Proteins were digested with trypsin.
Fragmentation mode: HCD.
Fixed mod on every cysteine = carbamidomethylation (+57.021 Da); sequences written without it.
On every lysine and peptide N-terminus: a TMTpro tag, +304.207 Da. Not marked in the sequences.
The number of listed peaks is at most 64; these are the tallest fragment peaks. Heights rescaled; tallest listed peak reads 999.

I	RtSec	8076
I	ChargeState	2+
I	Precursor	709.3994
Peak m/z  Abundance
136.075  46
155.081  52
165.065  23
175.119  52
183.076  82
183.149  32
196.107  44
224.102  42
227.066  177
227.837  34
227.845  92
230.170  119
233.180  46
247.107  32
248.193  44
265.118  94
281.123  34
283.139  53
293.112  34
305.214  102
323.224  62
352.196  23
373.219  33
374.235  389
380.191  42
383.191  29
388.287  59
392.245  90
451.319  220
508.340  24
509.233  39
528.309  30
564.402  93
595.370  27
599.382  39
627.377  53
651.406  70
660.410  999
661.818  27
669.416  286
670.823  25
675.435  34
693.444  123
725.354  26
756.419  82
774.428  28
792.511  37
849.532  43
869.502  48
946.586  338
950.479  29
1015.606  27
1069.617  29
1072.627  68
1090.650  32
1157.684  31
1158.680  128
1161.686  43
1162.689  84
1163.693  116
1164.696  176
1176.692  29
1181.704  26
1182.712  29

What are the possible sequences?
- S[Phospho]PGVEIK (0.99)

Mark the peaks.
mz,ion
451.319,y1
564.402,y2
693.444,y3
792.511,y4
849.532,y5
946.586,y6
725.354,b4
675.435,y3-H2O
528.309,b3-H3PO4
627.377,b4-H3PO4
756.419,b5-H3PO4
869.502,b6-H3PO4
660.410,precursor-H3PO4++
383.191,int PGVE
305.214,whole tag

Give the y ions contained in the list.
y1, y2, y3, y4, y5 and y6.

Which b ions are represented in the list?
b4.

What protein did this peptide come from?
BTB/POZ domain-containing protein KCTD3 (KCTD3, Q9Y597), residues 711 to 717.